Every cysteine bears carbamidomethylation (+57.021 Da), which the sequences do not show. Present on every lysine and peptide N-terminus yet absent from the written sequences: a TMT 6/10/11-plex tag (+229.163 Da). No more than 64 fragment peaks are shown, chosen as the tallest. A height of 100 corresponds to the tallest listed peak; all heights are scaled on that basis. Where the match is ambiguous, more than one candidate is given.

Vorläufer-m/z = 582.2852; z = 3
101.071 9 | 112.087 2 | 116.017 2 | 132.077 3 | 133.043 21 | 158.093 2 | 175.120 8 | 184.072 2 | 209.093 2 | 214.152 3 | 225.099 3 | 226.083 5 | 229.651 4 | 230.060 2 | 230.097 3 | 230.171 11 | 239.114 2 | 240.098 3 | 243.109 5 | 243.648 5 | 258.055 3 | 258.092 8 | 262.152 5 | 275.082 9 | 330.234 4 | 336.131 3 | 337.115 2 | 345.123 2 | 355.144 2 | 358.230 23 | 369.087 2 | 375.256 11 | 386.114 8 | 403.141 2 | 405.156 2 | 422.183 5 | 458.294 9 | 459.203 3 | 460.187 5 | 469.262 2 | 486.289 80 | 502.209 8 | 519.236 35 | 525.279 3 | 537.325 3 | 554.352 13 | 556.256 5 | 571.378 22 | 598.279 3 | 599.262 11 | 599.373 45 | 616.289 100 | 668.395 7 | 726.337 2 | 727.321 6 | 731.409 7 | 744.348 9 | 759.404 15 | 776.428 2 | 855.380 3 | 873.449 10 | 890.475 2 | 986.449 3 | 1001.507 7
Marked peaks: y1 175.12; y2 262.15; y3 422.18; y4 519.24; y5 616.29; y6 744.35; y8 986.45; b1 358.23; b2 486.29; b3 599.37; b4 759.40; b5 873.45; b6 1001.51; y1-NH3 158.09; y3-NH3 405.16; y4-NH3 502.21; y5-H2O 598.28; y5-NH3 599.26; y6-H2O 726.34; y6-NH3 727.32; y7-NH3 855.38; b2-NH3 469.26; a1 330.23; a2 458.29; a3 571.38; a4 731.41; internal-PC-CO 230.10; internal-NQ 243.11; internal-PC 258.09; internal-CN 275.08; internal-PCS 345.12; internal-PPC 355.14; internal-CNQ 403.14; imm(Q) 101.07; imm(R-NH3) 112.09; imm(C(cam)) 133.04; cleaved tag 230.17
Hits:
1. QQICNQQPPCSR [secure]
Precursor error: -0.6 ppm
Protein match: Zinc finger CCCH-type antiviral protein 1 (ZC3HAV1, Q7Z2W4)
Residues: 159-170
Taxon: Homo sapiens
Observed mass: 1743.834 Da

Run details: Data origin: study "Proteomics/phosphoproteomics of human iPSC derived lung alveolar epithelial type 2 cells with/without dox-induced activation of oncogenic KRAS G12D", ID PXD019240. organism=Homo sapiens. Sample details: strain: iPSC line with NKX2-1 GFP and SFTPC tdTomato reporters; material: iPSC-derived alveolar epithelial type 2 cells; genotype: doxycycline-inducible KRAS G12D in AAVS1; extract: whole proteome; tmt mix: doxycycline vs vehicle. Digestion protease: trypsin. The measurements were made on Q Exactive HF-X. Multiply charged fragments may be listed at their singly charged m/z, since the data were charge-deconvoluted.